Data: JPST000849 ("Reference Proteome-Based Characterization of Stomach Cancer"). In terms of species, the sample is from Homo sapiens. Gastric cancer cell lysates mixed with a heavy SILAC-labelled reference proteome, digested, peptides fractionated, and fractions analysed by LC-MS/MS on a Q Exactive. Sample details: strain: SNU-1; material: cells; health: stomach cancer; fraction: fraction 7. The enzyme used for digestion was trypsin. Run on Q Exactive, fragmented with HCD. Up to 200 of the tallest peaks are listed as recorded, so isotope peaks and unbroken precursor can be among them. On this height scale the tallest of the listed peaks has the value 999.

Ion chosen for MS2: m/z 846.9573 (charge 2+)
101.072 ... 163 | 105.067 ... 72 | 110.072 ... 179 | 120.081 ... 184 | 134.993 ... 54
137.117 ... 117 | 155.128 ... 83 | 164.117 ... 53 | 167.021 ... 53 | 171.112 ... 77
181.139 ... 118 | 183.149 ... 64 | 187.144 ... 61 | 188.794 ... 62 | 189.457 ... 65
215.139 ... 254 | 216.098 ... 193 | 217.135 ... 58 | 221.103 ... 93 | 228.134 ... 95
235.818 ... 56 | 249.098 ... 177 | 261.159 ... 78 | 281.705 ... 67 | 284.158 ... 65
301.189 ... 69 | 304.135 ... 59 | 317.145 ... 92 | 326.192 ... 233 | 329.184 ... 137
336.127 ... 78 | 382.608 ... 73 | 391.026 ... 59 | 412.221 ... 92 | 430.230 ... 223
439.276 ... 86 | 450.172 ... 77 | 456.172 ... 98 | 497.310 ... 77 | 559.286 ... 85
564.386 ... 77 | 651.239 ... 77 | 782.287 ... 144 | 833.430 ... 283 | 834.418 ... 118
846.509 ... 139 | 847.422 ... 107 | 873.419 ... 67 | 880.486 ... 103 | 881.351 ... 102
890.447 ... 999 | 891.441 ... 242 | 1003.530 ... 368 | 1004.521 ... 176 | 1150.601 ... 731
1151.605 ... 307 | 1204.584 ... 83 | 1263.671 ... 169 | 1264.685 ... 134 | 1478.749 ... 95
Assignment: ITSQIFIGPTYYQR[+6.0201] - firm, 99%
Molecular formula: C73[13C]6H119N19O22 | Monoisotopic mass: 1691.8978 Da | Cleavages seen: 7 of 13 | From protein: DNA-directed RNA polymerase II subunit RPB2 (POLR2B, P30876) | Protein positions: 1037-1050 | Taxon: Homo sapiens | Neutral mass: 1691.900 Da
Marked peaks: 890.447 y7; 1150.601 y9; 1003.530 y8; 1151.605 y9 isotope; 833.430 y6; 215.139 b2; 430.230 b4; 216.098 SQ internal; 120.081 imm(F); 101.072 imm(Q); 329.184 SQI internal; 181.139 y1; 412.221 b4-H2O; 317.145 TSQ internal; 261.159 IF internal; 171.112 IG internal; 873.419 y7-NH3; 284.158 b3-H2O; 187.144 a2